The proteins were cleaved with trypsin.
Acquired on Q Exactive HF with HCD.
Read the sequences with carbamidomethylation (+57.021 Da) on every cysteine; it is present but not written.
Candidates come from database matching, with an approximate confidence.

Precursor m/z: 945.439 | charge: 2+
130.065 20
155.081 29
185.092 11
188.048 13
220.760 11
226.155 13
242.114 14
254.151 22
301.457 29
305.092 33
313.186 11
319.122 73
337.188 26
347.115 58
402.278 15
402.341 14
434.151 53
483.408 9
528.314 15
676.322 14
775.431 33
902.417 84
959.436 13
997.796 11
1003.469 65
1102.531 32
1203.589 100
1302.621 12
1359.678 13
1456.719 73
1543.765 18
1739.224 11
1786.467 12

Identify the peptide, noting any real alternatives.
{"CWSPGVTVTPEMCPIR": 0.99}

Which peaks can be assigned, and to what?
internal-PG = 155.081, internal-SP = 185.092, internal-SPG = 242.114, internal-PGV = 254.151, a2+ = 319.122, b2+ = 347.115, b3+ = 434.151, y5+ = 676.322, y7+ = 902.417, y8+ = 1003.469, y9+ = 1102.531, y10+ = 1203.589, y12+ = 1359.678, y13+ = 1456.719, y14+ = 1543.765

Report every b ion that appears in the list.
b2 and b3.

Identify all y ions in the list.
y5, y7, y8, y9, y10, y12, y13 and y14.